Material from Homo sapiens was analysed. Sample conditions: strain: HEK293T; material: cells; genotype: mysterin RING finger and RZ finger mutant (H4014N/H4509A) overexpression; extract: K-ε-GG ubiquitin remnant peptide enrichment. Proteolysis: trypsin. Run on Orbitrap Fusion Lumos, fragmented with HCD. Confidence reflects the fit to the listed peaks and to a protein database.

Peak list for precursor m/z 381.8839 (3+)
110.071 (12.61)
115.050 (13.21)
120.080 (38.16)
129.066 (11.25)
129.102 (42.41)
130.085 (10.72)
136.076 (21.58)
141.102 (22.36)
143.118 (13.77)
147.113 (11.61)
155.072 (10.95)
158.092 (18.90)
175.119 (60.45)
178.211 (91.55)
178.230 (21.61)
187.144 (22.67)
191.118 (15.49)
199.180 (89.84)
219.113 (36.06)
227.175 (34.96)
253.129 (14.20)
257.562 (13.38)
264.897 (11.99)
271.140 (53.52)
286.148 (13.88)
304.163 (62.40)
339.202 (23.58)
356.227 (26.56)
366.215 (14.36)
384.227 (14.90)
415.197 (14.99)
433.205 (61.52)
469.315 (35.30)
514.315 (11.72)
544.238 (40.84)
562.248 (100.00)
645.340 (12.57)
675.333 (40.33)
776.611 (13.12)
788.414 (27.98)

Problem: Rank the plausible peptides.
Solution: LK[GG]LLEEER (near certain)

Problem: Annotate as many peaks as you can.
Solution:
562.248  y4
199.180  int. LL-CO
304.163  y2
433.205  y3
175.119  y1
544.238  y4-H2O
675.333  y5
469.315  b3
227.175  int. LL
788.414  y6
356.227  b2
339.202  b2-NH3
158.092  y1-NH3
415.197  y3-H2O
286.148  y2-H2O

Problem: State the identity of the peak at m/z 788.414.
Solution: m/z 788.414 is y6: the last 6 residues (LLEEER), charge 1+.

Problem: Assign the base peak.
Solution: Ion: y4. m/z: 562.248. Corresponds to the last 4 residues (EEER), charge 1+.

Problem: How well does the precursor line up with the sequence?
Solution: The m/z should be 381.8838 in theory, so the error is +0.3 ppm.